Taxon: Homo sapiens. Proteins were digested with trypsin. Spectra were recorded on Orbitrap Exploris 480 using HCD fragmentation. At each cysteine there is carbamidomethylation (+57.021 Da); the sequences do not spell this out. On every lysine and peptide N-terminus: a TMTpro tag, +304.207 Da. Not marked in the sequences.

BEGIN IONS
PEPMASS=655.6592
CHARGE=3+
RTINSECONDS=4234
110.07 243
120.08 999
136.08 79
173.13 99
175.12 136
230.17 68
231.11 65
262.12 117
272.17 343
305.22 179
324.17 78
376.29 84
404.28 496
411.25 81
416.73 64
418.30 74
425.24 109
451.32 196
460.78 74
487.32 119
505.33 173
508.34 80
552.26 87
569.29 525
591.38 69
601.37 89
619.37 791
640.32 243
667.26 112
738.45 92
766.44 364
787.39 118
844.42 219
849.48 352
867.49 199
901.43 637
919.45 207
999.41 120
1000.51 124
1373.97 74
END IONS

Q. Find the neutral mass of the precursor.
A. The expression (m/z − 1.00728) × 3 evaluates to 1963.956 Da.

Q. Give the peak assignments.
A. 175.12 -> y1, 272.17 -> y2, 667.26 -> y5, 999.41 -> y9, 404.28 -> b1, 505.33 -> b2, 619.37 -> b3, 766.44 -> b4, 867.49 -> b5, 569.29 -> y5-H3PO4, 640.32 -> y6-H3PO4, 787.39 -> y7-H3PO4, 844.42 -> y8-H3PO4, 901.43 -> y9-H3PO4, 1000.51 -> y10-H3PO4, 487.32 -> b2-H2O, 601.37 -> b3-H2O, 849.48 -> b5-H2O, 376.29 -> a1, 591.38 -> a3, 738.45 -> a4, 262.12 -> int NF, 120.08 -> F immonium, 305.22 -> tag ion

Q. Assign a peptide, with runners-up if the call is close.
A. VTNFTVGGFAPMS[Phospho]PR (99%)

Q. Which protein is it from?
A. Transcription elongation factor SPT5 (SUPT5H, O00267), residues 654 to 668.

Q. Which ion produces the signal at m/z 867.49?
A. m/z 867.49 is identified as b5, representing the first 5 residues (VTNFT), charge 1+.

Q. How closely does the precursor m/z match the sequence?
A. Expected m/z 655.6590; deviation +0.3 ppm.

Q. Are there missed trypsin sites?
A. Zero missed sites.